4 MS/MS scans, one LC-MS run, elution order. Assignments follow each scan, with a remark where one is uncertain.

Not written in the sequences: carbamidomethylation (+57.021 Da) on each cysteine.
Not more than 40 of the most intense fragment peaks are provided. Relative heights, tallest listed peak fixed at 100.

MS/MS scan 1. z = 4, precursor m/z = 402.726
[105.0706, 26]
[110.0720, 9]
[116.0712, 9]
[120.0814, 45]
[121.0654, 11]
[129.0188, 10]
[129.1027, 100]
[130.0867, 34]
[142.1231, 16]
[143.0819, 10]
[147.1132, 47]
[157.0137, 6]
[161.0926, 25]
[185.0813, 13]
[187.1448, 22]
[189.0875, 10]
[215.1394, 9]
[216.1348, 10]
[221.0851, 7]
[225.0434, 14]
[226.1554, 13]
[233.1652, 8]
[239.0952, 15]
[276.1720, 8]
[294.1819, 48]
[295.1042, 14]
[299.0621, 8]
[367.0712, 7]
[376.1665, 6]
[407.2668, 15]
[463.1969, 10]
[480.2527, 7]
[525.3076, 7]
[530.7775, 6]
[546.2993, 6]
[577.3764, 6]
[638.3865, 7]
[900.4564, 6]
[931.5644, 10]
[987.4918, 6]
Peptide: ITSSKCPKEAVIFK
Probability: 99%
PTMs: only the fixed ones
Chemical formula: C72H122N18O21S
Protein match: C-C motif chemokine 2 (CCL2, P13500)
Residues the ladder does not order: I1-T2, S3-K5, P7-E9, A10-V11
Peak labels:
129.1027 → y1-H2O
294.1819 → y2
147.1132 → y1
120.0814 → imm F
130.0867 → y1-NH3
187.1448 → a2
407.2668 → y3
463.1969 → int SSKC
931.5644 → y8
215.1394 → b2
276.1720 → y2-H2O
525.3076 → int PKEAV
638.3865 → int PKEAVI
376.1665 → int SKC
546.2993 → y9++
577.3764 → y5

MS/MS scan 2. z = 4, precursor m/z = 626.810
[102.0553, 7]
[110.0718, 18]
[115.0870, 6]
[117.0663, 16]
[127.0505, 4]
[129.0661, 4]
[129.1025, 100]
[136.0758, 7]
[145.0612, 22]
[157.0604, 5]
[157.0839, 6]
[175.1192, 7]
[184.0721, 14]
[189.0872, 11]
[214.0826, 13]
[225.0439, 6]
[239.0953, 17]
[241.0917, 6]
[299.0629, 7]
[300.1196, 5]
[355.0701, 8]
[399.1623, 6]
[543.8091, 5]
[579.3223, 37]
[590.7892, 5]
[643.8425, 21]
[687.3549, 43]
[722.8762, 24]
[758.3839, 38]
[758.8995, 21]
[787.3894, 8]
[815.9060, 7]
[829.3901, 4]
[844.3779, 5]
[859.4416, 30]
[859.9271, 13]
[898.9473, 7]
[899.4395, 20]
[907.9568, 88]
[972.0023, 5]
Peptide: GSSGGSGAKPSDAASEAARPATSTLNR with an M+1 precursor
Probability: 90%
PTMs: none
Chemical formula: C99H167N35O41
Protein match: Eukaryotic translation initiation factor 4 gamma 1 (EIF4G1, Q04637)
Residues the ladder does not order: G1-S2, S3-A8, A18-N26
Peak labels:
907.9568 → y18++
687.3549 → y13++
758.3839 → y15++
579.3223 → y11++
859.4416 → y17++
722.8762 → y14++
145.0612 → b2
643.8425 → y12++
899.4395 → y18-NH3++
117.0663 → a2
214.0826 → b3-H2O
189.0872 → int TS
175.1192 → y1
898.9473 → y18-H2O++
102.0553 → imm E
815.9060 → y16++
300.1196 → int PSD
972.0023 → y19++
543.8091 → y10++
127.0505 → b2-H2O
129.0661 → int GA

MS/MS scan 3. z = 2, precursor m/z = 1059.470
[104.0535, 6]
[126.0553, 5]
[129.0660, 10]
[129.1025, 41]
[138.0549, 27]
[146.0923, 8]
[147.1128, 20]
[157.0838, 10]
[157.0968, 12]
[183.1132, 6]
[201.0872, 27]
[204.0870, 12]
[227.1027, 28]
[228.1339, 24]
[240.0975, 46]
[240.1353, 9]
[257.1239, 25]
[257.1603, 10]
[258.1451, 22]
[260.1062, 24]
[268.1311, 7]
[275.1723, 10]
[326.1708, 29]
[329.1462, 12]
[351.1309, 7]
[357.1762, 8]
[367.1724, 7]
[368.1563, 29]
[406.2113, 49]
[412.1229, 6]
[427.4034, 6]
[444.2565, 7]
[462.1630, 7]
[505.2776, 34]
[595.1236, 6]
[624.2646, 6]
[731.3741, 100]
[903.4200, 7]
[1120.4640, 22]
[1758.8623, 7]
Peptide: GVAEQQQQQGCGDPEVMQK with an M+1 precursor
Probability: 40%
Also possible: GVAEQQ[+0.9840]QQQGCGDPEVMQK - 10%; GVAEQQQQ[+0.9840]QGCGDPEVMQK - 10%; GVAEQQQ[+0.9840]QQGCGDPEVMQK - 10%
Peak labels for the leading candidate:
731.3741 → y6
406.2113 → y3
129.1025 → a2
505.2776 → y4
326.1708 → int PEV
227.1027 → int PE
201.0872 → int AE
257.1239 → int QQ
260.1062 → int MQ
228.1339 → b3
258.1451 → y2-NH3
1120.4640 → y10
147.1128 → y1
157.0968 → b2
329.1462 → int AEQ
275.1723 → y2
257.1603 → y2-H2O
357.1762 → b4
903.4200 → y8
104.0535 → imm M

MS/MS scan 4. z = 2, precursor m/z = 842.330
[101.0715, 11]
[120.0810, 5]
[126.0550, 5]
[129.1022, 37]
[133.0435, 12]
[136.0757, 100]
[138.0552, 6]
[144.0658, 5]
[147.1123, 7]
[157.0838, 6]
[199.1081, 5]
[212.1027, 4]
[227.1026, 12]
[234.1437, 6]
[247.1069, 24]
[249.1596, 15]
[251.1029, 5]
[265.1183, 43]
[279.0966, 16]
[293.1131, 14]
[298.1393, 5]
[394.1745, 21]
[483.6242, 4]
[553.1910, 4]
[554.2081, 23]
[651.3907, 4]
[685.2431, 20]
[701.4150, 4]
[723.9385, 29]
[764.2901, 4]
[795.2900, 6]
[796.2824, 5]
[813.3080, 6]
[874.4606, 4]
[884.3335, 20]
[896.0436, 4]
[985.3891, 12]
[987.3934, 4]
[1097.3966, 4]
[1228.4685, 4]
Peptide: EYYDQTAQMCCSK
Probability: 99%
PTMs: only the fixed ones
Chemical formula: C68H102N18O26S3
Protein match: Tumor necrosis factor receptor superfamily member 1B (TNFRSF1B, P20333)
Residues the ladder does not order: E1-Y2, D4-Q5
Peak labels:
136.0757 → imm Y
265.1183 → a2
129.1022 → y1-H2O
554.2081 → y4
394.1745 → y3
884.3335 → y7
685.2431 → y5
279.0966 → int YD
293.1131 → b2
133.0435 → imm C(cam)
985.3891 → y8
101.0715 → imm Q
147.1123 → y1
795.2900 → y6-H2O
234.1437 → y2
813.3080 → y6
796.2824 → y6-NH3
251.1029 → int YD-CO
553.1910 → b4-H2O
1228.4685 → y10

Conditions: The biological source of the sample is Homo sapiens. The study maps proteome changes in primary human peripheral blood mononuclear cells after inflammatory stimulation and after additional dexamethasone treatment. This dataset holds the secreted proteins (culture supernatant) of stimulated, dexamethasone-treated cells from three donors, each measured twice. PBMC culture supernatant proteins digested and analysed by high-resolution LC-MS/MS on a Q Exactive. The enzyme used for digestion was trypsin. MS/MS fragmentation: HCD.